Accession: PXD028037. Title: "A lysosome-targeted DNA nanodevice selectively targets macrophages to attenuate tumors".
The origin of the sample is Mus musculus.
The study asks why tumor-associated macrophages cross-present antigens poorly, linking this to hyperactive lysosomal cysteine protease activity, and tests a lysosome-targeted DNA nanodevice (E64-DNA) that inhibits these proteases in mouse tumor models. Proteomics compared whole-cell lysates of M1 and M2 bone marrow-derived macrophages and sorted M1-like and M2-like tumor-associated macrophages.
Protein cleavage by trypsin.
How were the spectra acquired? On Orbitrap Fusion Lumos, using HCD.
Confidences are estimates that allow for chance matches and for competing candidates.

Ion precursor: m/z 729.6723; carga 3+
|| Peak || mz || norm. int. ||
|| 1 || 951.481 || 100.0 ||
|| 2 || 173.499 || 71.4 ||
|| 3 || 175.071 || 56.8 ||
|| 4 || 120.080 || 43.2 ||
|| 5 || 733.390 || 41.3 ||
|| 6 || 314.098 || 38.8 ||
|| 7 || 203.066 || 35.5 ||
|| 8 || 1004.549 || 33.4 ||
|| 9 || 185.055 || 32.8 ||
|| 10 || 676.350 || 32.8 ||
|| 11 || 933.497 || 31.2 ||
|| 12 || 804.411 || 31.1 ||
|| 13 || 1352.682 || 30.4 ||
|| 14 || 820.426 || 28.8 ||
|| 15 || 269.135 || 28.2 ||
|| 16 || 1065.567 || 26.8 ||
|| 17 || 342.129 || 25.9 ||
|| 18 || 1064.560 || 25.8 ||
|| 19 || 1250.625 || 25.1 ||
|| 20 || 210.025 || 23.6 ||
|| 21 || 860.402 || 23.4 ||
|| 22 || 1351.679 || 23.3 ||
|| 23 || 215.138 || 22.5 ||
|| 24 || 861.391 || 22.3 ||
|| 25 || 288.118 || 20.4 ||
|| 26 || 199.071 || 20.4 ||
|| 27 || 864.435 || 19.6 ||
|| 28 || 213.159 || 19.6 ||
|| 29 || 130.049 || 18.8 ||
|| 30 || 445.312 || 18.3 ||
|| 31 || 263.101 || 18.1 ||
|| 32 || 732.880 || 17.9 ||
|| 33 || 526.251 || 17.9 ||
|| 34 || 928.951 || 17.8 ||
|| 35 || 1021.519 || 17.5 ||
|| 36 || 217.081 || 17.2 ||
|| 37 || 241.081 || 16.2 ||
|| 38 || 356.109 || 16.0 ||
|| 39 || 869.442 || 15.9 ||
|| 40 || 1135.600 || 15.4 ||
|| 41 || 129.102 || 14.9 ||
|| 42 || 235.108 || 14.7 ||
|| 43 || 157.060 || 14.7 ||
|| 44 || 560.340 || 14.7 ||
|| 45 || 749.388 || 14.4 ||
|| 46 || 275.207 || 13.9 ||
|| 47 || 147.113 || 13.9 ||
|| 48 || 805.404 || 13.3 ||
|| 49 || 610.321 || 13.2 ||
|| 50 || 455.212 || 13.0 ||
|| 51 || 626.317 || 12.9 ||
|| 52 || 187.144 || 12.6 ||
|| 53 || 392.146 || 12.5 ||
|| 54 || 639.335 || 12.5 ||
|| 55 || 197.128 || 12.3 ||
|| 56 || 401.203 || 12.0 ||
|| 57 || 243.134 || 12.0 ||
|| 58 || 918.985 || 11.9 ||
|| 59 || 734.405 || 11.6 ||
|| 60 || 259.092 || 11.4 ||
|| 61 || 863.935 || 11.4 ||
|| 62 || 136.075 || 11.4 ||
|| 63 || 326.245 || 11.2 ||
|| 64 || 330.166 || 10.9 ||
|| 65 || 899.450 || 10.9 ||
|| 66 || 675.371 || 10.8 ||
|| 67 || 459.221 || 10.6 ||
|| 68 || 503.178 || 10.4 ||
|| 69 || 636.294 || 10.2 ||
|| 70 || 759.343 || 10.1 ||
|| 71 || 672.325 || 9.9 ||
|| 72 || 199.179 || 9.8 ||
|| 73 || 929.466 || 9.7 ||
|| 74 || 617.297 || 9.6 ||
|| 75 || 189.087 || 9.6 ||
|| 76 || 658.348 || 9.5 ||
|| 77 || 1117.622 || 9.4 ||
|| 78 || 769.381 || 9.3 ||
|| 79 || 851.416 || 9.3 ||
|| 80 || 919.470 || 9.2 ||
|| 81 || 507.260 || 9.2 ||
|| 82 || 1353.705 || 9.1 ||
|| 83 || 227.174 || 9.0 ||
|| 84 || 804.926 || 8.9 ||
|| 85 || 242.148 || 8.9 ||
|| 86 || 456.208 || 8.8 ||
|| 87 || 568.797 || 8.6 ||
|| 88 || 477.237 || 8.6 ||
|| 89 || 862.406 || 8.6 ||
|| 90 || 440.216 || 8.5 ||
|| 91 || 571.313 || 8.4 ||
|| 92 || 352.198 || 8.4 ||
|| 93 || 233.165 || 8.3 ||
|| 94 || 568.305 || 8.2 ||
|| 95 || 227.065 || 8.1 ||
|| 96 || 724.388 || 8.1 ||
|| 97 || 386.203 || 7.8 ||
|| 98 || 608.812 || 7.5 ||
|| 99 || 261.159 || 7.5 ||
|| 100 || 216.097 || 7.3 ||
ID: DSEEDFLTDAIFEDDGIKK (99%)
Mods: none
Chemical formula: C95H143N21O38
Calculated monoisotopic mass: 2185.9903 Da
Mass error: +2.2 ppm
Cleavages seen: 14 of 18
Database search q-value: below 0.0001
Protein match: Caspase-1 (Casp1, P29452)
Protein positions: 300-318
Organism: Mus musculus
Measured neutral mass: 2185.995 Da
Peak assignments: y1 (147.113) | y2 (275.207) | y4 (445.312) | y5 (560.340) | y6 (675.371) | y7 (804.411) | y8 (951.481) | y9 (1064.560) | y10 (1135.600) | y10²⁺ (568.305) | y11 (1250.625) | y12 (1351.679) | y12²⁺ (676.350) | y13²⁺ (732.880) | y15²⁺ (863.935) | b2 (203.066) | y1-H2O (129.102) | y6-NH3 (658.348) | y11-NH3²⁺ (617.297) | b2-H2O (185.055) | b3-H2O (314.098) | a2 (175.071) | internal-TDA (288.118) | internal-LTD (330.166) | internal-EDF (392.146) | internal-LTDA (401.203) | internal-DFLT (477.237) | Imm-F (120.080) | y15²⁺ iso1 (864.435) | y9 iso1 (1065.567) | y12 iso1 (1352.682)